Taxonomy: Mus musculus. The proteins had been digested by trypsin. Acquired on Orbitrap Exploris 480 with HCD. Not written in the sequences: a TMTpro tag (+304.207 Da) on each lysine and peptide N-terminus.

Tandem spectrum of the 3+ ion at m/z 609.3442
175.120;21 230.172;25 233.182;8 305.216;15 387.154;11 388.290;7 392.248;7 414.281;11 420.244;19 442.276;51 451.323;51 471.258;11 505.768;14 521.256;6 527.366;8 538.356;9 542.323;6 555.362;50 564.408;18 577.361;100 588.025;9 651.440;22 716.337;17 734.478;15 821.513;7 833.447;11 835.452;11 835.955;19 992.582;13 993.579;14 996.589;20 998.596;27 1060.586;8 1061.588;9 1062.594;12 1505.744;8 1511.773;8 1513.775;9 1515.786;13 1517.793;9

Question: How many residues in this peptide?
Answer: 11 residues in total.

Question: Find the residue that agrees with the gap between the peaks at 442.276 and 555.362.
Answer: Spacing 113.086 -> leucine or isoleucine (L/I), residue mass 113.084.

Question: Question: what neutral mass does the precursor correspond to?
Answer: 1825.011 Da, where the mass equals 3 times (m/z − 1.00728).

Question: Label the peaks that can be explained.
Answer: 305.216 is whole tag; 387.154 is internal PSSD; 414.281 is a1; 442.276 is b1; 451.323 is y1; 471.258 is b6++; 505.768 is b7-H2O++; 527.366 is a2; 555.362 is b2; 564.408 is y2; 651.440 is y3; 734.478 is y4-CH4SO; 821.513 is y5-CH4SO

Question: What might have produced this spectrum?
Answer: HLPSSDSM(ox)SLK
Match probability: 99%

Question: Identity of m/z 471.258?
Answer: Identity of m/z 471.258: b6++ - the first 6 residues (HLPSSD), charge 2+.

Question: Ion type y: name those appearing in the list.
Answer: y1, y2 and y3.